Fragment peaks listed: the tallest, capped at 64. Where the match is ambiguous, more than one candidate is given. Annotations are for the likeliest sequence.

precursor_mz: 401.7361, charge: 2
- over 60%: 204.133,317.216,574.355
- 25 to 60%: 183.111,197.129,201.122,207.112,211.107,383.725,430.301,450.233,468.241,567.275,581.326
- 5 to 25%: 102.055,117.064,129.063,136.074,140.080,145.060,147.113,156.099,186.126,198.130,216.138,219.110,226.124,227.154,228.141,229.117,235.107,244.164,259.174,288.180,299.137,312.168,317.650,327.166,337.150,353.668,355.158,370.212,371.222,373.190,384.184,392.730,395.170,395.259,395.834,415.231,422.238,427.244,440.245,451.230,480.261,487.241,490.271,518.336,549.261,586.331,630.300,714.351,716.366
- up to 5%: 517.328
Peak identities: 147.11: y1 +K; 204.13: y2 +G; 317.22: y3 +I; 430.30: y4 +I; 517.33: y5 +S; 259.17: y5(2+); 574.36: y6 +G; 229.12: b2 +EV; 211.11: b2-H2O; 355.16: b4-H2O; 468.24: b5-H2O; 581.33: b6-H2O; 102.06: a1; 201.12: a2; 392.73: prec-H2O(2+); 145.06: internal GS
First choice: EVGSIIGK
Reliability: 0.99
Molecular formula: C35H63N9O12
Calculated mass: 801.4596 Da
Mass error: -2.5 ppm
Explained intensity: 49%
Cleavages seen: 6 of 7
Observed mass: 801.458 Da
Residues whose order the peaks leave open: E1-V2

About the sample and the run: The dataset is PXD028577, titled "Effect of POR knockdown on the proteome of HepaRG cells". The analysed material came from Homo sapiens. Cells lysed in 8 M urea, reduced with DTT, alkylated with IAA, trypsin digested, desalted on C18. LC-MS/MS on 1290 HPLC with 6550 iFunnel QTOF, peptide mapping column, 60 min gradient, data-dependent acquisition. Recorded for this sample: strain: HepaRG; material: differentiated HepaRG cells. The digestion used trypsin. MS/MS acquired on 6550 iFunnel Q-TOF LC/MS.